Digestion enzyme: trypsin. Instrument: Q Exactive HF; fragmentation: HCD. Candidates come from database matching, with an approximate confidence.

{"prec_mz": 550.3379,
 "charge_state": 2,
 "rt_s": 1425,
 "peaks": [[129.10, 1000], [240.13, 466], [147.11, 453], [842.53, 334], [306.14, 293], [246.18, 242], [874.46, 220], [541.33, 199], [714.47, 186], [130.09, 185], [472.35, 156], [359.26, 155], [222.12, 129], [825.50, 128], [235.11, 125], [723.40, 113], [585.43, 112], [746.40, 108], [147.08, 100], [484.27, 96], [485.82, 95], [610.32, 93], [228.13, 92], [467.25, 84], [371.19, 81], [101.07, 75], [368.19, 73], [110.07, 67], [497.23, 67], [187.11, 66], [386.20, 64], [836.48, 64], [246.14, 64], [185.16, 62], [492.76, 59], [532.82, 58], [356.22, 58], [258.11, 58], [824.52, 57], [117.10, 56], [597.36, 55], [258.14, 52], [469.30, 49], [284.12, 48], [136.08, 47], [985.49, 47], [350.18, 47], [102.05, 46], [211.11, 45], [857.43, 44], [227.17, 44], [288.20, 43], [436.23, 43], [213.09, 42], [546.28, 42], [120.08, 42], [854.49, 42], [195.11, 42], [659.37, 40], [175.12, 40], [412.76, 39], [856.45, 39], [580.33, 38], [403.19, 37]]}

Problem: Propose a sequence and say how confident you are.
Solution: EKQEILLVK - 99%

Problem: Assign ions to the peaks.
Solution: 101.07: immonium Q, 102.05: a1, 129.10: y1-18, 130.09: y1-17, 147.11: y1, 227.17: int(IL), 240.13: b2-18, 246.18: y2, 258.11: int(QE), 258.14: b2, 356.22: int(EIL), 359.26: y3, 368.19: b3-18, 371.19: int(QEI), 386.20: b3, 412.76: y7-18^2, 469.30: int(EILL), 472.35: y4, 484.27: int(QEIL), 485.82: y8^2, 497.23: b4-18, 541.33: precursor-18^2, 585.43: y5, 610.32: b5-18, 714.47: y6, 723.40: b6-18, 824.52: y7-18, 825.50: y7-17, 836.48: b7-18, 842.53: y7, 854.49: b7

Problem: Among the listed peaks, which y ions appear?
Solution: y1, y2, y3, y4, y5, y6, y7 and y8.

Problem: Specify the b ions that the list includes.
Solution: b2, b3 and b7.